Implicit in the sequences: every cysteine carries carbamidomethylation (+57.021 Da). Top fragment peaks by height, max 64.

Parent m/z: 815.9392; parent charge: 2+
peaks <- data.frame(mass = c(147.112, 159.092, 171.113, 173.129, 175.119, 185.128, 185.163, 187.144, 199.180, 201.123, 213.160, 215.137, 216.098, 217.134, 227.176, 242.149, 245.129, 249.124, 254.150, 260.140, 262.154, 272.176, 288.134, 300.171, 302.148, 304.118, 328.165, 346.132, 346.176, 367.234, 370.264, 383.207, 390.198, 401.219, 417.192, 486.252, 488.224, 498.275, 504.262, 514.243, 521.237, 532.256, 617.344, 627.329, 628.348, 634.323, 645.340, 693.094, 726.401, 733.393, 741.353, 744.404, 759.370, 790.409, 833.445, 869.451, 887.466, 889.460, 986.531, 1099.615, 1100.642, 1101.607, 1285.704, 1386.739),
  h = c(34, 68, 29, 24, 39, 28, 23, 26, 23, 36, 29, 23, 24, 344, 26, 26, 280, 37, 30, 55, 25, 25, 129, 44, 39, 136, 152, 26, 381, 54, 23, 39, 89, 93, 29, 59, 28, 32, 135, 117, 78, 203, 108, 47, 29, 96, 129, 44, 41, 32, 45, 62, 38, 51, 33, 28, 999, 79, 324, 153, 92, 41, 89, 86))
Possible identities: {"PFTWIVPGVLMGGEK": 0.99}
Molecular formula: C78H119N17O19S
Calculated mass: 1629.8589 Da
Precursor mass error: +3.0 ppm
Share of listed intensity explained: 82%
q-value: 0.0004
Protein's organism: Bos taurus
Order not shown by the fragments: P1-F2, G12-E14
Fragment ions: y9 887.466, b3 346.176, a2 217.134, y10 986.531, b2 245.129, b4 532.256, y11 1099.615, b3-H2O 328.165, a4 504.262, b5 645.340, internal TW 288.134, b4-H2O 514.243, a5 617.344, y6 634.323, internal TWI 401.219, y4 390.198, y12 1285.704, y13 1386.739, y5 521.237, imm(W) 159.092, b6 744.404, internal TW-CO 260.140, internal IVPG 367.234, y8 790.409, b5-H2O 627.329, internal WI 300.171, b6-H2O 726.401, internal TWI-H2O 383.207, internal FT 249.124, y1 147.112, internal PGVLM 498.275, y7 733.393, internal VPG 254.150, internal IV 213.160, y9-H2O 869.451, internal WI-CO 272.176, internal IV-CO 185.163

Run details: The sample originates from Bos taurus. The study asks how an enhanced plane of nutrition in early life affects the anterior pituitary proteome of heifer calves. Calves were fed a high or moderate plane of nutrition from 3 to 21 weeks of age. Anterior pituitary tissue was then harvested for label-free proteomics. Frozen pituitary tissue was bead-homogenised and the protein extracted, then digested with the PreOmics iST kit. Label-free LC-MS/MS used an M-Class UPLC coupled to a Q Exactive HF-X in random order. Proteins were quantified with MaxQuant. The proteins had been digested by trypsin. Fragment ions were generated by HCD.